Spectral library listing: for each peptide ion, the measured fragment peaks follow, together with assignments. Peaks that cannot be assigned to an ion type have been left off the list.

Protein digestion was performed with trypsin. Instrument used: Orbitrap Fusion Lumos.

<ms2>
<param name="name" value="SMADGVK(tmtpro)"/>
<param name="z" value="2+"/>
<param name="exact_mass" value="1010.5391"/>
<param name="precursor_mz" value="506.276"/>
<masses>191.0848 219.0796 244.0926 290.1166 305.2137 318.1127 444.1537 451.3201 462.1634 550.3887 607.4100 704.4248 722.4365 775.4642 793.4740</masses>
<heights>0.44 0.31 0.06 0.04 0.06 0.02 0.02 1.00 0.02 0.14 0.36 0.02 0.26 0.03 0.20</heights>
<annotation>"a2" "b2" "ADG internal" "b3" "intact tag" "MAD internal" "b5-H2O" "y1" "b5" "y2" "y3" "y4-H2O" "y4" "y5-H2O" "y5"</annotation>
</ms2>
Match probability: 0.99

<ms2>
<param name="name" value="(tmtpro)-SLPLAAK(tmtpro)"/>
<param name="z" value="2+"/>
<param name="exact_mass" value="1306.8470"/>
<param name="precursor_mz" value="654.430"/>
<masses>282.1813 305.2139 364.2513 392.2458 451.3195 477.3351 487.3200 505.3297 522.3563 593.3929 602.3828 645.4256 687.4705 706.4769 715.4665 758.5127 786.5029 803.5294 857.5399 916.6137</masses>
<heights>0.03 0.11 0.05 0.62 0.32 0.20 0.17 0.70 0.31 0.31 0.04 0.07 0.09 0.08 0.25 0.03 0.29 1.00 0.18 0.15</heights>
<annotation>"PLA internal" "intact tag" "a1" "b1" "y1" "a2" "b2-H2O" "b2" "y2" "y3" "b3" "prec-H2O(2+)" "a4" "y4" "b4" "a5" "b5" "y5" "b6" "y6"</annotation>
</ms2>
Match probability: 0.99

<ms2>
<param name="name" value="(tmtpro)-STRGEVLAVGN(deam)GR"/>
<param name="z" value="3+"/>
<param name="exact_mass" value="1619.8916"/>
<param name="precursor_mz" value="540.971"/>
<masses>175.1188 232.1399 305.2135 418.2331 524.3089 559.8271 574.2925 687.3752 695.3866 818.4304 972.5079</masses>
<heights>0.34 1.00 0.31 0.31 0.16 0.28 0.19 0.19 0.60 0.15 0.21</heights>
<annotation>"y1" "y2" "intact tag" "b5(2+)" "b7(2+)" "b8(2+)" "y6" "y7" "b11(2+)" "b5-NH3" "y10"</annotation>
</ms2>
Match probability: 0.95

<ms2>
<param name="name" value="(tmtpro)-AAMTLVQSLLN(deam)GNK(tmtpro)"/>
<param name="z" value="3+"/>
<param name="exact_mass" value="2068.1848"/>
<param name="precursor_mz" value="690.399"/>
<masses>305.2139 376.2525 451.3183 565.3607 578.3269 622.3816 661.3658 679.3757 719.3986 737.4090 774.4509 792.4588 850.4907 891.5288 1050.6077 1088.6067 1106.6224</masses>
<heights>0.12 0.07 0.31 0.16 0.19 0.39 0.23 0.62 0.06 0.38 0.15 1.00 0.29 0.51 0.07 0.14 0.06</heights>
<annotation>"intact tag" "b1" "y1" "y2" "b3" "y3" "b4-H2O" "b4" "y4-H2O" "y4" "b5-H2O" "b5" "y5" "b6" "y7" "b8-H2O" "b8"</annotation>
</ms2>
Match probability: 0.99